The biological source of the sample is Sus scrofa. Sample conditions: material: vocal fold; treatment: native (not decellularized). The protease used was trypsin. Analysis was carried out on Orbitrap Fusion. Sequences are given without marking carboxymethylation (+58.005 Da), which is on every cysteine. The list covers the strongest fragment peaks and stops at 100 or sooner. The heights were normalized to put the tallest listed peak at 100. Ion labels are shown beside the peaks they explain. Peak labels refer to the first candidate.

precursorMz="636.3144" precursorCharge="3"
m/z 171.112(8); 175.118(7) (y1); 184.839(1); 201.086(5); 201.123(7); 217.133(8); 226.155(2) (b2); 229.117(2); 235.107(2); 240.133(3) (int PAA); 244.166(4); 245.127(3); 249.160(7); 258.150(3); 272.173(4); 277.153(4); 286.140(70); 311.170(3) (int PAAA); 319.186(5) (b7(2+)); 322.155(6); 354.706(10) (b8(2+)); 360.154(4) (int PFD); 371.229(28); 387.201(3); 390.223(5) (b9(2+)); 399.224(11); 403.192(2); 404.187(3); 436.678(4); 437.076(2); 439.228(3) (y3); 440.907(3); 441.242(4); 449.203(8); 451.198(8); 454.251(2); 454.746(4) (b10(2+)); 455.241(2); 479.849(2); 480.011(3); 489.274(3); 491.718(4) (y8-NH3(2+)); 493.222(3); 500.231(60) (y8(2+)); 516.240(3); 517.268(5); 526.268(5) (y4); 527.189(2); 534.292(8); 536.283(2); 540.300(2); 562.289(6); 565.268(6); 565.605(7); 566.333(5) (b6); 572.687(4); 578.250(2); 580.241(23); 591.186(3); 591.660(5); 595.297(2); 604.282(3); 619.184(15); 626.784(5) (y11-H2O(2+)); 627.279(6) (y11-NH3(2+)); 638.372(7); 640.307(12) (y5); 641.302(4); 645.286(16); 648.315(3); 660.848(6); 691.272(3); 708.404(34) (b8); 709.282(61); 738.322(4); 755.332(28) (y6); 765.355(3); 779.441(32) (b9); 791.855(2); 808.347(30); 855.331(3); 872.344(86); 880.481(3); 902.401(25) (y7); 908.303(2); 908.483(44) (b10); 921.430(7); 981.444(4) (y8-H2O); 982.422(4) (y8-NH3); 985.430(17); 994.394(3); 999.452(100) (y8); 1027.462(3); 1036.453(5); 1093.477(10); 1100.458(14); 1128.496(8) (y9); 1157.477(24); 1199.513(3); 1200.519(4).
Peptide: KPTPAAAAAEPFDNSTYR
Chance of being right: 99%
Alternatives: none found
Modifications: none; Monoisotopic mass: 1905.9221 Da; Mass error: -0.4 ppm; Cleavages seen: 12 of 17; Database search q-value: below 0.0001; Source protein: NADH dehydrogenase [ubiquinone] flavoprotein 3, mitochondrial (A0A480TFA5); Position in protein: 82-99; Measured neutral mass: 1905.921 Da
Likely co-fragmented peptide: LGDLYEEEM(ox)R/2 at m/z 635.78, with b2 171.11, b3 286.14, y2 322.16, b4 399.22, y3 451.20, b5 562.29, y4 580.24, y5 709.28, y6 872.34, y7 985.43, y8 1100.46, y9 1157.48